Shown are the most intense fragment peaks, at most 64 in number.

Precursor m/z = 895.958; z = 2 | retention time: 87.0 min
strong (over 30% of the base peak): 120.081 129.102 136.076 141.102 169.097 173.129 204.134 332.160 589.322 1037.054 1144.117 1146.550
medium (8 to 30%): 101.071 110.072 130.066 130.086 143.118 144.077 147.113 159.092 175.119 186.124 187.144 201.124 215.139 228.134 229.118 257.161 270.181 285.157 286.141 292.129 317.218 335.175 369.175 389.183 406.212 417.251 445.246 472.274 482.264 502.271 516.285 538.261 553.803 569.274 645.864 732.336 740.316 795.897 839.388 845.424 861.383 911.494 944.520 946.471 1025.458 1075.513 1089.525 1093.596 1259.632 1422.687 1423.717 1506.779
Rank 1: SIPAYLAETLYYAM(+57.02)K
Match confidence: moderate
Alternatives: n/a
Observed mass: 1789.901 Da
Peak identities: {"y1-H2O": 129.102, "y1-NH3": 130.086, "Imm-Y": 136.076, "y1": 147.113, "a2": 173.129, "b2": 201.124, "a3": 270.181, "PAY internal": 332.160, "y2": 335.175, "y3-NH3": 389.183, "y3": 406.212, "IPAY internal": 445.246, "PAYLA internal": 516.285, "y8(2+)": 538.261, "y4": 569.274, "y5": 732.336, "y13(2+)": 795.897, "y8": 1075.513, "y9": 1146.550, "y10": 1259.632, "y11": 1422.687}

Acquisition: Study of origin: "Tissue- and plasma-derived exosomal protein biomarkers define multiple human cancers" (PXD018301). Species in the dataset: Homo sapiens and Mus musculus. The sample: strain: 4T1 (breast cancer cell line); material: exosomes from cell culture supernatant; extract: sequential ultracentrifugation, tryptic digest. Protein digestion was performed with trypsin. Fragmentation by HCD.